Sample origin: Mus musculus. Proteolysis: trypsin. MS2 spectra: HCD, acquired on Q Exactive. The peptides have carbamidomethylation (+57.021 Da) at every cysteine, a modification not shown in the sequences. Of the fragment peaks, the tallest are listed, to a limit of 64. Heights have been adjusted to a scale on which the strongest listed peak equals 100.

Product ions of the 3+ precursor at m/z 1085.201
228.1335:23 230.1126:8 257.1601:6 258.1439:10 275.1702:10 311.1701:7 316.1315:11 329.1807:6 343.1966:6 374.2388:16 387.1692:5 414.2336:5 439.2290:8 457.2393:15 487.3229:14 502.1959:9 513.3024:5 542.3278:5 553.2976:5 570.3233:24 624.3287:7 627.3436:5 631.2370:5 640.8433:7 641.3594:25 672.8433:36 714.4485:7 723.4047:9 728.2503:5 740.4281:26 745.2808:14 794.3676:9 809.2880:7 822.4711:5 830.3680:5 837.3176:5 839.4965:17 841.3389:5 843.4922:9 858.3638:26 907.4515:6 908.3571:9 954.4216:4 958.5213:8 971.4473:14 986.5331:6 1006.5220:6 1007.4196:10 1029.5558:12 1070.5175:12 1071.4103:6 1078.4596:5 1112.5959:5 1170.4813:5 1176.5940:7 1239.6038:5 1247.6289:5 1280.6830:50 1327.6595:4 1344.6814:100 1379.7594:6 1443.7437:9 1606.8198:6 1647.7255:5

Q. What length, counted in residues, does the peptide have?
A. 31 residues long.

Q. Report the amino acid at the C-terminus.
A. The residue is lysine (K).

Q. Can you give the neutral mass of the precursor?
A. 3252.581 Da, i.e. (m/z − 1.00728) × 3.

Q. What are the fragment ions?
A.
275.1702,y2 +QK
374.2388,y3 +V
487.3229,y4 +I
714.4485,y6 +NI
843.4922,y7 +E
958.5213,y8 +D
1029.5558,y9 +A
1176.5940,y10 +M(ox)
1247.6289,y11 +A
1344.6814,y12 +P
672.8433,y12++
1443.7437,y13 +V
1606.8198,y14 +Y
228.1335,b2 +NI
329.1807,b3 +T
457.2393,b4 +Q
570.3233,b5 +I
641.3594,b6 +A
740.4281,b7 +V
839.4965,b8 +V
986.5331,b9 +M(ox)
257.1601,y2-H2O
258.1439,y2-NH3
1112.5959,y10-CH4SO
1280.6830,y12-CH4SO
1327.6595,y12-NH3
640.8433,y12-CH4SO++
311.1701,b3-H2O
439.2290,b4-H2O
553.2976,b5-NH3
723.4047,b7-NH3
822.4711,b8-NH3
542.3278,a5
230.1126,int. TQ
316.1315,int. PAM(ox)
343.1966,int. ITQ
387.1692,int. PAM(ox)A
414.2336,int. TQIA
502.1959,int. PAM(ox)AD
631.2370,int. PAM(ox)ADE

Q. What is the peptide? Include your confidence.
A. {"NITQIAVVM(ox)GSCTAGGAYVPAM(ox)ADENIIVQK": "99%"}

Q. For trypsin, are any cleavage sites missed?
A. No, none.

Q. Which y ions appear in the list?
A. y2, y3, y4, y6, y7, y8, y9, y10, y11, y12, y13 and y14.

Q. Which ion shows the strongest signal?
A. Ion: y12. m/z: 1344.6814. Corresponds to the last 12 residues (PAMADENIIVQK), charge 1+.

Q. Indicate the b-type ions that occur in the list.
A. b2, b3, b4, b5, b6, b7, b8 and b9.